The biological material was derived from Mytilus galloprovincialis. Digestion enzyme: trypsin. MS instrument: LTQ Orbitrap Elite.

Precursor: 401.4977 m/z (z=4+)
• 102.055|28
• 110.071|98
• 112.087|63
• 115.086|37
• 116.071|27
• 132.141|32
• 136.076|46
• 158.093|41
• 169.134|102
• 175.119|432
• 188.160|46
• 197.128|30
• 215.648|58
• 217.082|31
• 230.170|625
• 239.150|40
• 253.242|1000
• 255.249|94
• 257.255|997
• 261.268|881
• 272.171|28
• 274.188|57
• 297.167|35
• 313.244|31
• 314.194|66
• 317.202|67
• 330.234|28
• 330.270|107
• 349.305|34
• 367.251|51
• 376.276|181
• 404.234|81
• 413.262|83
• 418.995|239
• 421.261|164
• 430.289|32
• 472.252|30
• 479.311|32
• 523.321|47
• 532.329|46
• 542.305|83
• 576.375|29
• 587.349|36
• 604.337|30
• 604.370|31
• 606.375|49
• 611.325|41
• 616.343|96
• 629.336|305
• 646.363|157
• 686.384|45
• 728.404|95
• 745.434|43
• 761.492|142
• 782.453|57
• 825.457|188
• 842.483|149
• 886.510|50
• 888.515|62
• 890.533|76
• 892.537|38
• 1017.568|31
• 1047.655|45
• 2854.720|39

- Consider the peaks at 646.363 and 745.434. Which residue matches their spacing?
  The peaks are 99.071 apart, matching valine (V) with residue mass 99.068.

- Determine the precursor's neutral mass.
  The value is 1601.962 Da, the product of (m/z − 1.00728) and 4.

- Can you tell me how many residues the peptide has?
  Its length is 10 residues.

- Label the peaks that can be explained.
  imm. E 102.06
imm. R-NH3 112.09
y1-NH3 158.09
y1 175.12
y3++ 215.65
tag ion 230.17
y2-NH3 314.19
b1 317.20
b2 404.23
y3-NH3 413.26
b4-NH3++ 421.26
y3 430.29
internal SEVR 472.25
b5++ 479.31
y4-NH3 542.31
b7++ 587.35
y5-NH3 629.34
y5 646.36
y6-NH3 728.40
y6 745.43
b3 761.49
y7-NH3 825.46
y7 842.48

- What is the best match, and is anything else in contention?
  [TMT6plex]-SSK[TMT6plex]PVSEVRR
Est. probability: 99%

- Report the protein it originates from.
  Microtubule-associated protein 1 (MGAL_10B001951, A0A8B6FCP0), residues 522 to 531.

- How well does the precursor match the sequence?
  The computed m/z is 401.4977; the error is therefore -0.1 ppm.

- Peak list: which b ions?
  b1, b2, b3, b5 and b7.

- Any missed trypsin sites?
  1 missed: after R9.